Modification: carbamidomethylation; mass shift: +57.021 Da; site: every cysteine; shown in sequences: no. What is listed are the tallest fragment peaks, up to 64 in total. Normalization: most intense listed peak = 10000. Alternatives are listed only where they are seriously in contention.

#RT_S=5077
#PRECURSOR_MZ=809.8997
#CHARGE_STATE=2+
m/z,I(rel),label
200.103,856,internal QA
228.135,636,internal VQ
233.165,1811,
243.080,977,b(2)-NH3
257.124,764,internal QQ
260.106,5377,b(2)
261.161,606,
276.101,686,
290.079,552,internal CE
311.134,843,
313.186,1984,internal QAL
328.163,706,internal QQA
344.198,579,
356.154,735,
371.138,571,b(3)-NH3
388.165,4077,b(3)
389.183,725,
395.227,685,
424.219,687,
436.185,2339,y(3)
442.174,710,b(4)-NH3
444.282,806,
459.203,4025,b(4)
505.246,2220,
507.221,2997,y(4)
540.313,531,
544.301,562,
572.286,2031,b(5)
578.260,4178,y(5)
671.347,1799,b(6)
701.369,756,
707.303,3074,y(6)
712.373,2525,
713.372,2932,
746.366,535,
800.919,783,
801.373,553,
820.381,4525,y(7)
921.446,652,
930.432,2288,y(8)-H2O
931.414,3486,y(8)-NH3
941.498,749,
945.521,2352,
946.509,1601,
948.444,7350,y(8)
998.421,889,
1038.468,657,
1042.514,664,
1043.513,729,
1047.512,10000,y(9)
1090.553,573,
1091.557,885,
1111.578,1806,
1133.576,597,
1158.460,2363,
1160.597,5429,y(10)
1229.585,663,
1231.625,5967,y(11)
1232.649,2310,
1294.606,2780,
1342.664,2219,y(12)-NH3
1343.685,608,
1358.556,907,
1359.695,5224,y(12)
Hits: {"MQQALVQLQ(deam)AACEK": "99%"}
Mods: deamidation on Q9
Theoretical neutral mass: 1617.7855 Da
Source protein: Angiomotin (AMOT, Q4VCS5)
Precursor neutral mass: 1617.785 Da
Order taken from the database: M1-Q2, C12-K14

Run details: In terms of species, the sample is from Homo sapiens. The sample: run type: fraction series; material: cell lysate tryptic digest; method: 2D SCX-RP UHPLC-MS/MS, long gradients; fraction: SCX 20 mM salt step. The enzyme used for digestion was trypsin. Which fragmentation method? HCD.